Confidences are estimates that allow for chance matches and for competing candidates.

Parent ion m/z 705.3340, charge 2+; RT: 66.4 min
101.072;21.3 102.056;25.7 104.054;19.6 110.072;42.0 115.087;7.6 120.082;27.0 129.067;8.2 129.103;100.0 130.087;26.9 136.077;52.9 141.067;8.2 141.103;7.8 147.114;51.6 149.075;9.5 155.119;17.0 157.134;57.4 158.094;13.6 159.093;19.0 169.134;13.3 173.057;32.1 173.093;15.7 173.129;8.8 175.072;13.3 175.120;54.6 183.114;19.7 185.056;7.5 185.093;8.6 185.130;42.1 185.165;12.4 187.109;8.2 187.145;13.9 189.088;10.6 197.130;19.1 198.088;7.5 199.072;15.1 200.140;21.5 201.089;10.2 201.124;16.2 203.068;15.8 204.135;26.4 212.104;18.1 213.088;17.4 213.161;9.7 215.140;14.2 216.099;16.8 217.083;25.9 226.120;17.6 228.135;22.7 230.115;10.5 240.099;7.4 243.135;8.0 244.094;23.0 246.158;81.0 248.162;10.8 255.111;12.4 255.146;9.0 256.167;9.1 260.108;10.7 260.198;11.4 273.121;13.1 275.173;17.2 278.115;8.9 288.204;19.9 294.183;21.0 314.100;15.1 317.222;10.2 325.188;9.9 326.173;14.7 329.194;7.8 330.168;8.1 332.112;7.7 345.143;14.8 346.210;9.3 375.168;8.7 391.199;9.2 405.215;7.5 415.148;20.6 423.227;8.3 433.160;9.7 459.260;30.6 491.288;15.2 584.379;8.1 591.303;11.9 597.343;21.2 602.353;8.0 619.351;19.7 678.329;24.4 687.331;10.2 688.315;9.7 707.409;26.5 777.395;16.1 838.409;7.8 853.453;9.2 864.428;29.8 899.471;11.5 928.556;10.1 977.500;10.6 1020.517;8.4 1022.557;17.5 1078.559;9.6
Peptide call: DSETLSVSNMAAGK (firm)
Modified residues: none
Molecular formula: C56H96N16O24S
Calculated mass: 1408.6504 Da
Error: +2.2 ppm
Intensity explained: 26%
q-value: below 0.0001
Organism: Candida albicans
Ions assigned: 147.114 -> y1 +K | 204.135 -> y2 +G | 275.173 -> y3 +A | 346.210 -> y4 +A | 591.303 -> y6 +NM | 678.329 -> y7 +S | 777.395 -> y8 +V | 864.428 -> y9 +S | 977.500 -> y10 +L | 1078.559 -> y11 +T | 203.068 -> b2 +DS | 332.112 -> b3 +E | 433.160 -> b4 +T | 129.103 -> y1-H2O | 130.087 -> y1-NH3 | 187.109 -> y2-NH3 | 185.056 -> b2-H2O | 314.100 -> b3-H2O | 415.148 -> b4-H2O | 175.072 -> a2 | 102.056 -> E immonium | 104.054 -> M immonium

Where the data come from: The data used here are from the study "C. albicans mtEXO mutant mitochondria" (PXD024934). Organism of origin: Candida albicans. The sample: material: isolated mitochondria; extract: FASP trypsin digest. Digestion protease: trypsin. Instrument: LTQ Orbitrap Elite (fragmentation by HCD).